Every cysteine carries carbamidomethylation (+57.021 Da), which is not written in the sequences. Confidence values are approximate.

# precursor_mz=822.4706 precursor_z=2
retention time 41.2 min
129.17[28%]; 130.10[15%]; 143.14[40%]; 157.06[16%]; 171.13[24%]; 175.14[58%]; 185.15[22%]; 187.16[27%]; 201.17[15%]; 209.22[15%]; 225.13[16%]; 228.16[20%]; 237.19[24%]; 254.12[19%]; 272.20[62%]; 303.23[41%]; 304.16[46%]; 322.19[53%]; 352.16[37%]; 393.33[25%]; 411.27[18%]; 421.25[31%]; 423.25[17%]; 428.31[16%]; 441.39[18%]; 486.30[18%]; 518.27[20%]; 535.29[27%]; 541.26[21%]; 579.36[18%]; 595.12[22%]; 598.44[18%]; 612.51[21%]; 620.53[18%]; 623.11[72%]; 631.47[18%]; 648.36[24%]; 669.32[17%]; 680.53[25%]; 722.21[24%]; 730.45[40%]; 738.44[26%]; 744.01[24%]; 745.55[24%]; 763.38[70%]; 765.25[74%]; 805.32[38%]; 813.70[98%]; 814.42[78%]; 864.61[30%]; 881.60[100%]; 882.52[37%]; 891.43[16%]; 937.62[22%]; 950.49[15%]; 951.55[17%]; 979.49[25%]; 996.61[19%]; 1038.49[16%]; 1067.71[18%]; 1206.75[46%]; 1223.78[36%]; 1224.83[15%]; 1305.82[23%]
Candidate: PSHVNLDQIVIRPR (confidence 99%)
Formula: C72H122N24O20
Monoisotopic mass: 1642.9267 Da
Precursor error: -0.0 ppm
Share of listed intensity explained: 53%
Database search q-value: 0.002
Protein match: Short-chain dehydrogenase/reductase SDR (MSMEI_0908, I7FEW0)
Position in protein: 224-237
Taxon: Mycolicibacterium smegmatis
Identified fragments: 157.06 is a2 or y1-H2O, 175.14 is y1, 185.15 is b2, 254.12 is y2-H2O, 272.20 is y2, 304.16 is b3-H2O, 322.19 is b3, 393.33 is a4, 411.27 is y3-NH3, 421.25 is b4, 428.31 is y3, 441.39 is y7^2+, 518.27 is b5-NH3, 535.29 is b5, 541.26 is y4, 612.51 is y10^2+, 631.47 is b6-NH3, 648.36 is b6, 730.45 is y12^2+, 763.38 is b7, 813.70 is p-H2O^2+, 864.61 is y7-NH3, 881.60 is y7, 882.52 is y7 isotope, 891.43 is b8, 996.61 is y8, 1206.75 is y10-NH3, 1223.78 is y10, 1224.83 is y10 isotope, 1305.82 is y11-NH3

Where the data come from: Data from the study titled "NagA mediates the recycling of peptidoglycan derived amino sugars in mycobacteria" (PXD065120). The sample was obtained from Mycolicibacterium smegmatis. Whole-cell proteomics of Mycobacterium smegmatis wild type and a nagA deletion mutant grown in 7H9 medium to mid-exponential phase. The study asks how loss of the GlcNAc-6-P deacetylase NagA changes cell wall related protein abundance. The sample: material: whole cells; medium: Middlebrook 7H9; time: mid-exponential phase (OD600 0.8); genotype: wild type. Enzyme: trypsin. Run on Orbitrap Fusion. MS2 resolution: low (0.5 m/z tolerance).